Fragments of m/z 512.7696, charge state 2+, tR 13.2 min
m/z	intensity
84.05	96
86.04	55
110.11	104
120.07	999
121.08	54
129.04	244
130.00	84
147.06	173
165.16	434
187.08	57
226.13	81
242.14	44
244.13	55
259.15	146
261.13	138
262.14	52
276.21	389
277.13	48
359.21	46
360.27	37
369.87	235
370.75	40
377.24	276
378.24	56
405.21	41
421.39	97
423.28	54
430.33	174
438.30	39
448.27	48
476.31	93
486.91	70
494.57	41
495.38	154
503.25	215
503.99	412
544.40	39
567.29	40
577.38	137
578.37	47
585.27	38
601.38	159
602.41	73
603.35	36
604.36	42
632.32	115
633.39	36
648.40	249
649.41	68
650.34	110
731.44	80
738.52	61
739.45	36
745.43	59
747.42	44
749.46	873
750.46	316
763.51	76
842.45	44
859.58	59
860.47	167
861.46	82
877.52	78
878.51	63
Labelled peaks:
147.06: y1
377.24: y3
749.46: y6
648.40: b5
359.21: y3-H2O
860.47: b7-H2O
259.15: b2-NH3 or y2-NH3
276.21: y2 or b2
731.44: b6-H2O or y6-H2O
503.99: p-H2O++
120.07: immonium F
378.24: y3 isotope
649.41: b5 isotope
750.46: y6 isotope
Proposed peptide: KFDKETEK 60% or FKESEKEK 5%
More than one peptide fits the precursor and some of the fragments.
Observed mass: 1023.525 Da

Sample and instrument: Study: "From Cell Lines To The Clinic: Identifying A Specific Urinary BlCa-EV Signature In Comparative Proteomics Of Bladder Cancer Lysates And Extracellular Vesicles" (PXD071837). The sample was taken from Homo sapiens. Digestion of the proteins employed trypsin. Run on Orbitrap Eclipse, fragmented with HCD. MS2 resolution: low (0.5 m/z tolerance).